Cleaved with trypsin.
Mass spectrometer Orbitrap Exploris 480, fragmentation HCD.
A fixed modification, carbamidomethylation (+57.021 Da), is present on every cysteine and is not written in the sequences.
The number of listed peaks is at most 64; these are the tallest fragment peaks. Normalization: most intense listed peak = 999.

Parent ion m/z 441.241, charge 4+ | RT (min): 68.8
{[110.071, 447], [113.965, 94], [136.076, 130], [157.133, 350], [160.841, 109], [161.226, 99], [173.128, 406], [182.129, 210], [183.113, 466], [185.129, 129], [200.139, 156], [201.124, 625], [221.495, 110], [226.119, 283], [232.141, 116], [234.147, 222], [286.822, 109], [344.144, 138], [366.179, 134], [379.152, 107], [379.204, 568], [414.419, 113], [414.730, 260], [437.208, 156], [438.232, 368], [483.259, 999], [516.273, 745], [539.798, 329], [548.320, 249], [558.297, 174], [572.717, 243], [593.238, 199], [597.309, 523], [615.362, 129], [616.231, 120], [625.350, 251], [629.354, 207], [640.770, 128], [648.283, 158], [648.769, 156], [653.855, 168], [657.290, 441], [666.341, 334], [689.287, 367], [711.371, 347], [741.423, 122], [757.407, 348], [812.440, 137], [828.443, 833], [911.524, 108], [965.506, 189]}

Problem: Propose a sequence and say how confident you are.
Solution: QVLDIDLHAQIHFGR
Conf.: 0.99
Runners-up: none in contention

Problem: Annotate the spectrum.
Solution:
| m/z | ion |
|---|---|
| 110.07 | imm H |
| 200.14 | a2 |
| 232.14 | y2 |
| 344.14 | DID internal |
| 366.18 | DLH internal |
| 379.20 | y3 |
| 414.73 | y7^2+ |
| 438.23 | b4-H2O |
| 483.26 | y8^2+ |
| 516.27 | y4 |
| 539.80 | y9^2+ |
| 558.30 | b10-H2O^2+ |
| 597.31 | y10^2+ |
| 629.35 | y5 |
| 653.86 | y11^2+ |
| 666.34 | b6-H2O |
| 711.37 | y12^2+ |
| 757.41 | y6 |
| 828.44 | y7 |
| 965.51 | y8 |

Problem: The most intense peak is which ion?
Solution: m/z 483.259 is y8^2+: the last 8 residues (HAQIHFGR), charge 2+.

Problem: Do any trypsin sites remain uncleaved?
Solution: The peptide contains none.

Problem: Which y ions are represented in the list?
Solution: y2, y3, y4, y5, y6, y7, y8, y9, y10, y11 and y12.